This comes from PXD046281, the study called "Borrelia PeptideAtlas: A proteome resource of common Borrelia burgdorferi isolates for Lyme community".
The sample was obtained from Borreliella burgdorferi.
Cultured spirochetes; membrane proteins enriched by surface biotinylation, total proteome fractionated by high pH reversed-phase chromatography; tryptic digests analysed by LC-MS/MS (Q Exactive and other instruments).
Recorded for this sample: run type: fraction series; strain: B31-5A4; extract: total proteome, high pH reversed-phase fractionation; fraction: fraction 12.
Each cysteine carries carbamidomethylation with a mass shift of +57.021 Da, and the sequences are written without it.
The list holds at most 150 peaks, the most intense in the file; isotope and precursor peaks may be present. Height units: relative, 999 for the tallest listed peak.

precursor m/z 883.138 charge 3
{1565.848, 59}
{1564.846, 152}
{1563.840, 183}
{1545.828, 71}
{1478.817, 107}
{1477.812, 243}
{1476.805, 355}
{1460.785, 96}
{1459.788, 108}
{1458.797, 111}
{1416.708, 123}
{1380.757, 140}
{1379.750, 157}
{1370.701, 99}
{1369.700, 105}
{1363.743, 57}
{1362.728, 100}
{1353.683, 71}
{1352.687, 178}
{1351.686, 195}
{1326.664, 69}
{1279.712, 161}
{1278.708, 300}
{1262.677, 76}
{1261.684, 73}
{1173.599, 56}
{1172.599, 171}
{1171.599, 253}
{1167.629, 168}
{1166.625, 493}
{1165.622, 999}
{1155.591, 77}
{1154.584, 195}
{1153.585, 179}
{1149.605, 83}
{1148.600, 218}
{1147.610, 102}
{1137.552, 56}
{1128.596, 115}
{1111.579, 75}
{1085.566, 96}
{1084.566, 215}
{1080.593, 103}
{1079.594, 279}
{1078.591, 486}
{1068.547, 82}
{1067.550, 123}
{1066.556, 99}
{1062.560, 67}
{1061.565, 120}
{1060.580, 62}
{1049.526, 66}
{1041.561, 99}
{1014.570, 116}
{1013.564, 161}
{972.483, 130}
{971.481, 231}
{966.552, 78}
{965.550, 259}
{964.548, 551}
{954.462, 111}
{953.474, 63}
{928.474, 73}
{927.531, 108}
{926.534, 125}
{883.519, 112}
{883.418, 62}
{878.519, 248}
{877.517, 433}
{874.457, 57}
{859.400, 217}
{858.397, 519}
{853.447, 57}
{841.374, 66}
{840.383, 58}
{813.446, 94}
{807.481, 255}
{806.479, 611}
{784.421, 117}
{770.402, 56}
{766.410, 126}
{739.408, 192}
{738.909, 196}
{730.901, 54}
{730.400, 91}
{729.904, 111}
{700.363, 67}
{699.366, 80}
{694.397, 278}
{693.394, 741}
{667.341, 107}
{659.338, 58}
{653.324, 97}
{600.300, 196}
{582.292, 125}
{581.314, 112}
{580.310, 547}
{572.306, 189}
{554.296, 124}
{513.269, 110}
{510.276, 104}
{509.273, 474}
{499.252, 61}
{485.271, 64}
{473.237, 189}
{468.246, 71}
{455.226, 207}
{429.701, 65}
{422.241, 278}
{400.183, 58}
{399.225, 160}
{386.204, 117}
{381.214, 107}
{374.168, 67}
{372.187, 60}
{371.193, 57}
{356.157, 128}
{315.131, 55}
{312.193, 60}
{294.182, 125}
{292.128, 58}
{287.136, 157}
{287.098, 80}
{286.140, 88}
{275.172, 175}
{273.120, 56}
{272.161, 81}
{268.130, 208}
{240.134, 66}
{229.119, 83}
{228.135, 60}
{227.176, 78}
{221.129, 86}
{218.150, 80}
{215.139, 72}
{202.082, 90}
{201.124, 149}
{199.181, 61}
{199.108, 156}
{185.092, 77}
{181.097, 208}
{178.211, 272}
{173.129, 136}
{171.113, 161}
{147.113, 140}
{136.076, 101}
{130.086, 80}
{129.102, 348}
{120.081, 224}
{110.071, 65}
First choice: not identified